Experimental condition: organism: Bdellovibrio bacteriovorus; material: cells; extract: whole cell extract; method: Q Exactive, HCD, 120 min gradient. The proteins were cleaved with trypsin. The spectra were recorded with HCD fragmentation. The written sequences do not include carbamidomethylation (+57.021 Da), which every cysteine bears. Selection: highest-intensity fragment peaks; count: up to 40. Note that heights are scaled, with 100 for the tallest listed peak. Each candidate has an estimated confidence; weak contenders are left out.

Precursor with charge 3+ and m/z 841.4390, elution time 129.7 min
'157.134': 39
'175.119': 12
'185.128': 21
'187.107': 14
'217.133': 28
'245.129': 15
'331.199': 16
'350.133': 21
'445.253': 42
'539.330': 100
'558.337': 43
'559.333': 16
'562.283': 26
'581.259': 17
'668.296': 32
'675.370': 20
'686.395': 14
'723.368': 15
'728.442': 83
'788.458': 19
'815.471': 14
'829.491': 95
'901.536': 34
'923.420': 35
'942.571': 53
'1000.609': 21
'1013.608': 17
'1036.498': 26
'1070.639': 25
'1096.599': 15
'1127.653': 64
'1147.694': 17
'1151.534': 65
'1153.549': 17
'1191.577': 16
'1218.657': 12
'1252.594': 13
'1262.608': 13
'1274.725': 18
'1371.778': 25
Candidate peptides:
1. VETHNSPSALDPFGGALTGILGVNR (0.95)
Mods: none; Molecular formula: C110H176N32O36; Theoretical neutral mass: 2521.2925 Da; Explained intensity: 65%; Bond coverage: 15 of 24; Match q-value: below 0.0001; Protein: Phosphoribosylformylglycinamidine synthase subunit PurL (purL, A0A150WG94)
Labelled peaks:
157.134	int. AL-CO
175.119	y1
185.128	int. AL
217.133	int. PF-CO
245.129	int. PF
445.253	y4
558.337	y5
581.259	b5
668.296	b6
686.395	y14²⁺
728.442	y7
829.491	y8
923.420	b9
942.571	y9
1013.608	y10
1036.498	b10
1070.639	y11
1127.653	y12
1151.534	b11
1274.725	y13
1371.778	y14
Further peaks fit a co-eluting peptide: YGGEEFVLLLSGSPSK (2+), giving y3 331.199, y6 562.283, y7 675.370, y9 901.536, y10 1000.609